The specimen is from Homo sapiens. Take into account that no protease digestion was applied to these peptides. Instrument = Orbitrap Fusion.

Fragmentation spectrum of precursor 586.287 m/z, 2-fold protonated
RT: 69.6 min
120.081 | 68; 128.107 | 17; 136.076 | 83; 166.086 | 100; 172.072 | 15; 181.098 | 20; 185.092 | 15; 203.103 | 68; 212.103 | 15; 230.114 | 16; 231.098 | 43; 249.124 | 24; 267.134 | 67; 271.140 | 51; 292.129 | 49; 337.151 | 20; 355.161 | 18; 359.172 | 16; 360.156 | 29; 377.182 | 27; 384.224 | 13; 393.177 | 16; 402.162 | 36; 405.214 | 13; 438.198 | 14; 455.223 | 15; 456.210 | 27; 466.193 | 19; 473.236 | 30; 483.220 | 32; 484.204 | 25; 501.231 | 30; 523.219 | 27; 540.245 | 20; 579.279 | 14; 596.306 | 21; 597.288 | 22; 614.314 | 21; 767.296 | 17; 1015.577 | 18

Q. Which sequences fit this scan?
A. TENGVIYQTF
Posterior probability: 99%

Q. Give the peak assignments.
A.
m/z 166.086: y1
m/z 136.076: Y immonium
m/z 120.081: F immonium
m/z 203.103: a2
m/z 267.134: y2
m/z 271.140: NGV internal
m/z 292.129: YQ internal
m/z 231.098: b2
m/z 402.162: b4
m/z 483.220: b5-H2O
m/z 501.231: b5
m/z 473.236: a5
m/z 377.182: y3-H2O
m/z 484.204: b5-NH3
m/z 249.124: y2-H2O
m/z 597.288: b6-NH3
m/z 614.314: b6
m/z 596.306: b6-H2O
m/z 540.245: y4-H2O
m/z 230.114: QT internal
m/z 393.177: YQT internal
m/z 212.103: QT-H2O internal
m/z 172.072: NG internal
m/z 384.224: NGVI internal
m/z 405.214: IYQ internal

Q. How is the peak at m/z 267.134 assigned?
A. The annotation at m/z 267.134 is y2, which stands for the last 2 residues (TF), charge 1+.

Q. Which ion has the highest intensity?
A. m/z 166.086 is due to y1, that is, the last residue (F), charge 1+.

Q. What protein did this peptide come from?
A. Intelectin-1 (ITLN1, Q8WWA0), residues 60 to 69.